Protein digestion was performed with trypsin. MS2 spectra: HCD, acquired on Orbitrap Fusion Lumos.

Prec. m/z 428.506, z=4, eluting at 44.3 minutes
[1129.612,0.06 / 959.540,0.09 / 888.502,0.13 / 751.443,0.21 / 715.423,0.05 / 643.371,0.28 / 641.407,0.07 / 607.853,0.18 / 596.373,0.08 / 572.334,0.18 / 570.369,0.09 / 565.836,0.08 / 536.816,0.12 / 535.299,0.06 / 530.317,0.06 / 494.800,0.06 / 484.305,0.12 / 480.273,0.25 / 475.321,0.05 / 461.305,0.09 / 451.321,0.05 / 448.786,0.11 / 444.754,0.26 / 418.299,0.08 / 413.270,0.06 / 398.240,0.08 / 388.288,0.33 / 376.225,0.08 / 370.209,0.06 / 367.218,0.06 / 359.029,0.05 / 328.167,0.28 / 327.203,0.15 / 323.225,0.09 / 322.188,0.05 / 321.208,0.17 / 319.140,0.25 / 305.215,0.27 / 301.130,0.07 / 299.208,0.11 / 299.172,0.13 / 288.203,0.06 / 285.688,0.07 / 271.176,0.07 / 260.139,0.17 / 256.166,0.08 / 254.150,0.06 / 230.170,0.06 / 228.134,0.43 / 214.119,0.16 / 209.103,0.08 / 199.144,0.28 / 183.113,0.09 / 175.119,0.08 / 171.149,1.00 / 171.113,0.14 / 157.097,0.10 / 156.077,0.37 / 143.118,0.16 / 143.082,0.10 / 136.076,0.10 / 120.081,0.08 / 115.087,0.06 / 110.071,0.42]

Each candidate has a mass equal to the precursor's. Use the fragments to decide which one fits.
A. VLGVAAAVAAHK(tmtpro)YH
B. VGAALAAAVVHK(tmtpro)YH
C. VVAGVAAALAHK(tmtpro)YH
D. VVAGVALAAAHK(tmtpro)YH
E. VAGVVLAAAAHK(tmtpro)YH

C

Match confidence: 0.99
What each peak is: 110.071 -> imm. H | 115.087 -> AA-CO internal | 136.076 -> imm. Y | 143.082 -> AA internal | 143.118 -> VA-CO internal | 156.077 -> y1 | 157.097 -> GV internal | 171.113 -> VA internal | 171.149 -> a2 | 199.144 -> b2 | 209.103 -> AH internal | 214.119 -> AAA internal | 228.134 -> VAG internal | 256.166 -> AAL internal | 299.172 -> AGVA internal | 299.208 -> a4 | 301.130 -> y2-H2O | 305.215 -> cleaved tag | 319.140 -> y2 | 322.188 -> LAH internal | 327.203 -> b4 | 376.225 -> y3^2 | 444.754 -> y4^2 | 480.273 -> y5^2 | 536.816 -> y6^2 | 570.369 -> HK(tmtpro) internal | 572.334 -> y7^2 | 596.373 -> K(tmtpro)Y internal | 607.853 -> y8^2 | 641.407 -> AHK(tmtpro) internal | 643.371 -> y9^2 | 751.443 -> y3 | 888.502 -> y4 | 959.540 -> y5